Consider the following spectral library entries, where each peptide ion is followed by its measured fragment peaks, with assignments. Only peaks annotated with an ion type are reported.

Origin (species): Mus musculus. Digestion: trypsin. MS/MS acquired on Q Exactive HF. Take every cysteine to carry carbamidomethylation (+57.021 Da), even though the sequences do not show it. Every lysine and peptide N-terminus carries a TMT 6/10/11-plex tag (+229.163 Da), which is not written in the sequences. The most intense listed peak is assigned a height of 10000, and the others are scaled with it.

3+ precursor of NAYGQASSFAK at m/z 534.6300
(101.072 1219) <imm. Q>; (120.081 10000) <imm. F>; (136.076 5373) <imm. Y>;
(186.088 1212) <GQ internal>; (207.113 1541) <AY-CO internal>; (230.171 7356) <intact tag>;
(235.108 325) <AY internal>; (316.219 549) <a1>; (344.214 2878) <b1>;
(376.276 7783) <y1>; (387.256 2008) <a2>; (415.251 8401) <b2>;
(447.314 8145) <y2>; (550.320 1458) <a3>; (578.315 6802) <b3>;
(594.383 2712) <y3>; (635.335 4131) <b4>; (681.414 1678) <y4>;
(735.401 1539) <a5>; (763.395 4238) <b5>; (768.446 1125) <y5>;
(834.432 780) <b6>; (990.483 362) <b8-H2O>
How sure: almost certain, 99%